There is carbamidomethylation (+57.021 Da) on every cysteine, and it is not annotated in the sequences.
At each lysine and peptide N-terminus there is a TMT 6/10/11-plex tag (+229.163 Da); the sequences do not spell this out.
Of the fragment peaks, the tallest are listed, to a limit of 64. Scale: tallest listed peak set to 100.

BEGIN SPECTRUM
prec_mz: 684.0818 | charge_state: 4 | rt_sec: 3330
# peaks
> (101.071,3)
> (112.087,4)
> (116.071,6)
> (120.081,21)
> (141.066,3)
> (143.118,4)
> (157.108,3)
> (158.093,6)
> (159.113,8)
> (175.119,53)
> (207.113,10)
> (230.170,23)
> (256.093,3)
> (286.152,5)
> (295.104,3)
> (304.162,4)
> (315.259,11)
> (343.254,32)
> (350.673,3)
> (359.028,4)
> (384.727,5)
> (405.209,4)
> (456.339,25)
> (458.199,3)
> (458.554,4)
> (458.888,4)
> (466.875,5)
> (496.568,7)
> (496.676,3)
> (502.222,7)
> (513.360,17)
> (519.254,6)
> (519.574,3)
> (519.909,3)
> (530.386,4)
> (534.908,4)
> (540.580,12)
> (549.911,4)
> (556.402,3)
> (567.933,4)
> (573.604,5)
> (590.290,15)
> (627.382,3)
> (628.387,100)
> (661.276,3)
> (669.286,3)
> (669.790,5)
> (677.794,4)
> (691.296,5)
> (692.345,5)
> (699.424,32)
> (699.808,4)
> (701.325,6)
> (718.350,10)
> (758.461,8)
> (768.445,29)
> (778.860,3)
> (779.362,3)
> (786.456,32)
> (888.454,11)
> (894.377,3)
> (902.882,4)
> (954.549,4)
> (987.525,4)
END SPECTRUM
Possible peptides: {"LLGDASVSFTDNCVVGIQANTER plus a calcium ion in place of two protons (+37.947 Da), site not determined": "90%"}
Marked peaks: y1+ at 175.12, y2+ at 304.16, y3+ at 405.21, y4+ at 519.25, y5+ at 590.29, y6+ at 718.35, y8+ at 888.45, y9+ at 987.53, b1+ at 343.25, b2+ at 456.34, b3+ at 513.36, b4+ at 628.39, b5+ at 699.42, b6+ at 786.46, y1-H2O+ at 157.11, y1-NH3+ at 158.09, y2-H2O+ at 286.15, y4-NH3+ at 502.22, y6-NH3+ at 701.33, y6-H2O++ at 350.67, b6-H2O+ at 768.45, b8-H2O+ at 954.55, a1+ at 315.26, a6+ at 758.46, Imm-Q at 101.07, Imm-R-NH3 at 112.09, Imm-F at 120.08, cleaved tag at 230.17

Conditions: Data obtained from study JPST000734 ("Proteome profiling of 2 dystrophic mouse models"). Species: Mus musculus. Sample conditions: strain: C57BL/6 background; material: tibialis anterior muscle; health: mixed: healthy and Duchenne muscular dystrophy models; time: 80 weeks of age; multiplexed genotypes: wild type, mdx, mdx52 (3 mice each); fraction: IEF fraction 13. Proteolysis: trypsin. How were the spectra acquired? On Q Exactive, using HCD.